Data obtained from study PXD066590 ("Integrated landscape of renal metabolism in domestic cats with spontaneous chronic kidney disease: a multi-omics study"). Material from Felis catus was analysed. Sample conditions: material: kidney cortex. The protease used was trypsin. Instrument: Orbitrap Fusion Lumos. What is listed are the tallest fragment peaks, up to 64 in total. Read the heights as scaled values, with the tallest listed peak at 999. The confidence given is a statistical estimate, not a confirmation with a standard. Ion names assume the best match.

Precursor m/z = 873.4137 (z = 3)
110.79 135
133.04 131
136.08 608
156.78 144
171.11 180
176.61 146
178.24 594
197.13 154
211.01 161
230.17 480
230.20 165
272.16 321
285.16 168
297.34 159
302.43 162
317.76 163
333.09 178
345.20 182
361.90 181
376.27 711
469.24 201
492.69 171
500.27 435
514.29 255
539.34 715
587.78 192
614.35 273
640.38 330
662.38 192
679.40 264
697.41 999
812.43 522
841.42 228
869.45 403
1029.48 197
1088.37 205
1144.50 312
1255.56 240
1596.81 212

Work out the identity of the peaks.
133.04 C(cam) immonium, 136.08 Y immonium, 171.11 b2, 230.17 tag ion, 285.16 b3, 333.09 int DC[+57.0215]G, 376.27 y1, 469.24 b5, 539.34 y2, 640.38 y3, 679.40 y4-H2O, 697.41 y4, 812.43 y5, 869.45 y6, 1029.48 y7, 1144.50 y8, 1255.56 y9-NH3

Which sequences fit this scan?
VANPSGNLTETYVQDC[+57.0215]GDGTYK[+229.1629]
Confidence: confident

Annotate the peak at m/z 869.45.
The peak at m/z 869.45 is y6: the last 6 residues (GDGTYK), charge 1+.

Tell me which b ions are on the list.
b2, b3 and b5.